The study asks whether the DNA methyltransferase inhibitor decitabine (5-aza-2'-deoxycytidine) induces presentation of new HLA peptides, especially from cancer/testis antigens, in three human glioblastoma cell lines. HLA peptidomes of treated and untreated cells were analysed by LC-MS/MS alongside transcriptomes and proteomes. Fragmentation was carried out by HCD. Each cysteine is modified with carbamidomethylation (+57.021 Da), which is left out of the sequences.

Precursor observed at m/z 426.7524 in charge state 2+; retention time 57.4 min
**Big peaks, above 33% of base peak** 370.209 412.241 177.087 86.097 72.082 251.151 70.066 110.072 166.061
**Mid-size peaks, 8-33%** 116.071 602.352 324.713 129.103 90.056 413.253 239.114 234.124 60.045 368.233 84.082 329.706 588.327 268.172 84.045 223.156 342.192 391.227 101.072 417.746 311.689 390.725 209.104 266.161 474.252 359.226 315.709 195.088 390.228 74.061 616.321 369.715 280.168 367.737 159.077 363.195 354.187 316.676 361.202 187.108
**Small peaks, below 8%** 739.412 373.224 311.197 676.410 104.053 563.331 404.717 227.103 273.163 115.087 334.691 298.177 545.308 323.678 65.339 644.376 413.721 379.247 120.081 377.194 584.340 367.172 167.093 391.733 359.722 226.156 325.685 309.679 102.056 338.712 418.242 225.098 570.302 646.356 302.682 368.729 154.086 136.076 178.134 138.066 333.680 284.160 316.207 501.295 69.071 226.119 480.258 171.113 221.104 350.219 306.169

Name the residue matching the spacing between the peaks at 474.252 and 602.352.
The residue mass of lysine (K) is 128.095, which matches the gap of 128.100.

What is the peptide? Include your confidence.
IHKPTVSA
Certainty: 0.98

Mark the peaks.
m/z 60.045: imm. S
m/z 70.066: imm. P
m/z 72.082: imm. V
m/z 74.061: imm. T
m/z 84.082: imm. K-NH3
m/z 86.097: imm. L/I
m/z 90.056: y1
m/z 110.072: imm. H
m/z 159.077: y2-H2O
m/z 177.087: y2
m/z 187.108: int. VS
m/z 223.156: a2
m/z 226.156: int. KP
m/z 251.151: b2
m/z 266.161: int. HK
m/z 280.168: b5-H2O^2
m/z 298.177: int. PTV
m/z 329.706: b6-H2O^2
m/z 338.712: b6^2
m/z 361.202: y7-H2O^2
m/z 370.209: y7^2
m/z 373.224: b7-H2O^2
m/z 379.247: b3
m/z 417.746: precursor-H2O^2
m/z 418.242: precursor-NH3^2
m/z 474.252: y5
m/z 584.340: y6-H2O
m/z 602.352: y6
m/z 676.410: b6
m/z 739.412: y7